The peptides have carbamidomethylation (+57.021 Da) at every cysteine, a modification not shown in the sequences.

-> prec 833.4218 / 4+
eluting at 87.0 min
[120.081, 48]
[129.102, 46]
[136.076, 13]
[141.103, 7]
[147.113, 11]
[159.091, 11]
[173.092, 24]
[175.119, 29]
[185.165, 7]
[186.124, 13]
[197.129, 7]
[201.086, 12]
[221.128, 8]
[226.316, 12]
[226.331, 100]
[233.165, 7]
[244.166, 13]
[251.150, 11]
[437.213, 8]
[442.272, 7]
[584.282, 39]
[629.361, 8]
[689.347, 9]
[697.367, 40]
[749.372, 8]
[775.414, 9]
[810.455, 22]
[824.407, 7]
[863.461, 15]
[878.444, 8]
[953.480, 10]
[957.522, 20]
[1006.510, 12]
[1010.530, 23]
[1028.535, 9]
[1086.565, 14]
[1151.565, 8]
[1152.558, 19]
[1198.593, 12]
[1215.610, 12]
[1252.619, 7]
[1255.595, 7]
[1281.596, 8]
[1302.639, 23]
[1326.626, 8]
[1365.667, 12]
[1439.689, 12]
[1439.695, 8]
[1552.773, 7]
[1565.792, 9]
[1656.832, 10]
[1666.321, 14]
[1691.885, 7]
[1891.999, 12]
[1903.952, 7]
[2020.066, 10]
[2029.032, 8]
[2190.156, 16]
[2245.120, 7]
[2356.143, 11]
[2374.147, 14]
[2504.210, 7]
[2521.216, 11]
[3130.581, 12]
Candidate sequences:
1) EAPPRELTEEEKQQILHSEEFLIFFDR: 0.99
Modifications: none; Precursor mass error: +0.4 ppm; Bond coverage: 14 of 26; Neutral mass: 3329.658 Da; Residues the ladder does not order: E1-A2, P3-E10, K12-I15, F25-D26
Fragment annotation:
[120.081, 48] = imm(F)
[129.102, 46] = ?
[136.076, 13] = ?
[141.103, 7] = ?
[147.113, 11] = ?
[159.091, 11] = ?
[173.092, 24] = a2
[175.119, 29] = y1
[185.165, 7] = ?
[186.124, 13] = ?
[197.129, 7] = ?
[201.086, 12] = b2
[221.128, 8] = ?
[226.316, 12] = ?
[226.331, 100] = ?
[233.165, 7] = ?
[244.166, 13] = ?
[251.150, 11] = internal-LH
[437.213, 8] = y3
[442.272, 7] = ?
[584.282, 39] = y4
[629.361, 8] = ?
[689.347, 9] = ?
[697.367, 40] = y5
[749.372, 8] = ?
[775.414, 9] = b7-H2O
[810.455, 22] = y6
[824.407, 7] = b14-H2O++
[863.461, 15] = ?
[878.444, 8] = ?
[953.480, 10] = ?
[957.522, 20] = y7
[1006.510, 12] = b17-NH3++
[1010.530, 23] = ?
[1028.535, 9] = ?
[1086.565, 14] = y8
[1151.565, 8] = ?
[1152.558, 19] = b10
[1198.593, 12] = y9-NH3
[1215.610, 12] = y9
[1252.619, 7] = b21-NH3++
[1255.595, 7] = ?
[1281.596, 8] = b11
[1302.639, 23] = y10
[1326.626, 8] = ?
[1365.667, 12] = b23-NH3++
[1439.689, 12] = ?
[1439.695, 8] = y11
[1552.773, 7] = y12
[1565.792, 9] = y25++
[1656.832, 10] = ?
[1666.321, 14] = ?
[1691.885, 7] = ?
[1891.999, 12] = b16
[1903.952, 7] = y15-H2O
[2020.066, 10] = ?
[2029.032, 8] = b17
[2190.156, 16] = ?
[2245.120, 7] = b19
[2356.143, 11] = b20-H2O
[2374.147, 14] = b20
[2504.210, 7] = b21-NH3
[2521.216, 11] = b21
[3130.581, 12] = y25
Likely also present: ARLEALKTPGTWSHITEQIGMFSFTGLNPK [z=4] - y1 = 147.113; y2 = 244.166; y6 = 629.361; y8 = 863.461; y9 = 1010.530; b18 = 2020.066; b20 = 2190.156

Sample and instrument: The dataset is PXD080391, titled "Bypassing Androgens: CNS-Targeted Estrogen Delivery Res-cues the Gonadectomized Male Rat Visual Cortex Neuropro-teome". Taxonomy: Rattus norvegicus. The sample: strain: Brown Norway; material: visual cortex; treatment: orchiectomy. enzyme=trypsin. Note that the instrument was Orbitrap Exploris 480.